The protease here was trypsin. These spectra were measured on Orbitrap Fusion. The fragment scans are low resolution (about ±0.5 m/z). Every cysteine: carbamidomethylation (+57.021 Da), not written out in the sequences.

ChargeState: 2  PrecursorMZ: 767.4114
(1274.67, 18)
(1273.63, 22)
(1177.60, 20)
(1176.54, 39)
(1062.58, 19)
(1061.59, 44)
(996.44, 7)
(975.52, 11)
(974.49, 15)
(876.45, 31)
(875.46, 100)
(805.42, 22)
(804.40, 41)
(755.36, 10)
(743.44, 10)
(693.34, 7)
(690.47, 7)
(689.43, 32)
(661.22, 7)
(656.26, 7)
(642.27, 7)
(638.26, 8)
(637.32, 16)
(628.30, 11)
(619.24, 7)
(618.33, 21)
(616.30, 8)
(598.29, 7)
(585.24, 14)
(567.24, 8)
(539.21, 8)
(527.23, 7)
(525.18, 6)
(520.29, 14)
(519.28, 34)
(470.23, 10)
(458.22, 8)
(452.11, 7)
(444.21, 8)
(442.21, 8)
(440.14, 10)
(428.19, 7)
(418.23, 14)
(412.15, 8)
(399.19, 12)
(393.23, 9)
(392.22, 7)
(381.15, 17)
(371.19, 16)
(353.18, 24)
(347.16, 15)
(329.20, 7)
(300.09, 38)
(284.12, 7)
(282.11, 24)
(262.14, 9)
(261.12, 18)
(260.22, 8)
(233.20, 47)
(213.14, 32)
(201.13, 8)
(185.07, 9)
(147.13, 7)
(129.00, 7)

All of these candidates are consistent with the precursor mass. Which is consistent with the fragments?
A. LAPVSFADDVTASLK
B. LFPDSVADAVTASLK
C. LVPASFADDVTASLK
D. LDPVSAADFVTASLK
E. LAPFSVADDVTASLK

B: LFPDSVADAVTASLK. A count of matched b and y ions gives 10 for A, 15 for B, 10 for C, 7 for D and 9 for E.

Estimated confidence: 99%
Peaks accounted for: y1-H2O (129.00); y1 (147.13); a2 (233.20); y2 (260.22); b2 (261.12); y3-H2O (329.20); y3 (347.16); y4 (418.23); y5 (519.28); y5 isotope (520.29); y6 (618.33); y6 isotope (619.24); y13-H2O^2+ (628.30); y13^2+ (637.32); b6-NH3 (642.27); y7 (689.43); y7 isotope (690.47); y8 (804.40); y8 isotope (805.42); y9 (875.46); y9 isotope (876.45); y10 (974.49); y10 isotope (975.52); y11 (1061.59); y11 isotope (1062.58); y12 (1176.54); y12 isotope (1177.60); y13 (1273.63)